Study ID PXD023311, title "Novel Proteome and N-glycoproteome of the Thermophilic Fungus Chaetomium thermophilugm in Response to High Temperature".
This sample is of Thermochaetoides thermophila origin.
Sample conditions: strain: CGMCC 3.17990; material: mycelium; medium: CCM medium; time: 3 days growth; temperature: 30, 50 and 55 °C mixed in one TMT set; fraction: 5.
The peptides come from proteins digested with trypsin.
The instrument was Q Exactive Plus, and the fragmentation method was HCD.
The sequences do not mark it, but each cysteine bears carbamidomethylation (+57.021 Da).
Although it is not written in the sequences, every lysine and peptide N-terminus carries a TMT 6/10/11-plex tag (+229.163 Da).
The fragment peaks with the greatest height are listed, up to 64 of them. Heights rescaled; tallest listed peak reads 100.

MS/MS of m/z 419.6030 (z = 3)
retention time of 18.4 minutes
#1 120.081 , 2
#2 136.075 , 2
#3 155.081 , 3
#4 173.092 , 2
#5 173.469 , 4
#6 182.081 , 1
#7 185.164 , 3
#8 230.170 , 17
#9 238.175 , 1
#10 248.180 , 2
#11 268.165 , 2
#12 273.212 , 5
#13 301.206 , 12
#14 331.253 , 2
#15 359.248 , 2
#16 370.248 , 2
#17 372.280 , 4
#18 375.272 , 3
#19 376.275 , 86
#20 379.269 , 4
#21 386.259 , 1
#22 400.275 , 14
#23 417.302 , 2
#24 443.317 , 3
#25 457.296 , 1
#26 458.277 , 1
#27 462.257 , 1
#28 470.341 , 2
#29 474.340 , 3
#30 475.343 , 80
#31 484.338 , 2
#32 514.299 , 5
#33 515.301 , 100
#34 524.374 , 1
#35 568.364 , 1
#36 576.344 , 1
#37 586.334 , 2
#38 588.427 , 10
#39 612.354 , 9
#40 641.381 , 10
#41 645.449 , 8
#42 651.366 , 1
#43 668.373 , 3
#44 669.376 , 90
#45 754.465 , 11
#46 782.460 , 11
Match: AVDPGLVK
Est. probability: 99%
Mods: only the fixed ones
Elemental formula: C52[13C]8H103N11[15N]2O15
Theoretical neutral mass: 1255.7906 Da
Share of listed intensity explained: 89%
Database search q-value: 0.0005
Organism: Chaetomium thermophilum
Neutral mass: 1255.787 Da
Order not shown by the fragments: none
Interpreted peaks: b_3 = 515.30, b_5 = 669.38, y_1 = 376.28, y_2 = 475.34, cleaved tag = 230.17, b_2 = 400.28, b_1 = 301.21, b_6 = 782.46, a_6 = 754.47, a_5 = 641.38, y_3 = 588.43, b_4 = 612.35, y_4 = 645.45, a_1 = 273.21, a_2 = 372.28, int(PG) = 155.08, y_1-NH3 = 359.25, int(PGL) = 268.17, y_2++ = 238.18, b_5-H2O = 651.37